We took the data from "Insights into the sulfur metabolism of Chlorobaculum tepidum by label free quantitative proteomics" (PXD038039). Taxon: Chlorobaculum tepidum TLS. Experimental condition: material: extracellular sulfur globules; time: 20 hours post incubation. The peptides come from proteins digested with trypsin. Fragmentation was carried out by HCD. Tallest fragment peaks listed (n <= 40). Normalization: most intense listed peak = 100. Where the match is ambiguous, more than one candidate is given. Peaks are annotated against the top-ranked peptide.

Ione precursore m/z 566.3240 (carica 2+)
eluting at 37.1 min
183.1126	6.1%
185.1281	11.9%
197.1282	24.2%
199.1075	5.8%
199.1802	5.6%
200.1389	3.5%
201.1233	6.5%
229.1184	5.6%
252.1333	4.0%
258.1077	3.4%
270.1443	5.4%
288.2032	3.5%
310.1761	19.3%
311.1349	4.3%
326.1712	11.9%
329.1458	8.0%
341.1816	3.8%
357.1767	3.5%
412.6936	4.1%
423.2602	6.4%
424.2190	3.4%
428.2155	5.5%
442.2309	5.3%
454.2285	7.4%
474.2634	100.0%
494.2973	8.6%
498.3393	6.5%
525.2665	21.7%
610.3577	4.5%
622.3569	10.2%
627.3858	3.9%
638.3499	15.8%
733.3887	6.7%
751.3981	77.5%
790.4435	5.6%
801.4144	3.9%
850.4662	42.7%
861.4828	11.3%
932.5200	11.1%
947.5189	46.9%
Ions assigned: 310.1761 = y(2) | 423.2602 = y(3) | 494.2973 = y(4) | 622.3569 = y(5) | 751.3981 = y(6) | 850.4662 = y(7) | 947.5189 = y(8) | 474.2634 = y(8) 2+ | 185.1281 = b(2) | 638.3499 = b(6) | 733.3887 = y(6)-H2O | 610.3577 = a(6) | 197.1282 = int(PV) | 201.1233 = int(VE-CO) | 229.1184 = int(VE) | 258.1077 = int(EQ) | 311.1349 = int(EQA-H2O) | 326.1712 = int(PVE) | 329.1458 = int(EQA) | 357.1767 = int(VEQ) | 428.2155 = int(VEQA) | 442.2309 = int(EQAI) | 454.2285 = int(PVEQ) | 525.2665 = int(PVEQA)
Candidate peptides:
1. ALPVEQAIYK [99%]
Modifications: none; Chemical formula: C53H86N12O15; Cleavages seen: 7 of 9; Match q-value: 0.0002; Protein: LPS-assembly protein LptD central domain-containing protein (CT0523, Q8KF09); Protein positions: 829-838; Taxon: Chlorobaculum tepidum; Order not fixed by the main ion series: A1-L2, Y9-K10
Apparently also in the isolation window: TPAAYEPILR (2+), giving 199.1075 = b(2) | 270.1443 = b(3) | 288.2032 = y(2) | 341.1816 = b(4) | 498.3393 = y(4) | 627.3858 = y(5) | 790.4435 = y(6) | 861.4828 = y(7) | 932.5200 = y(8)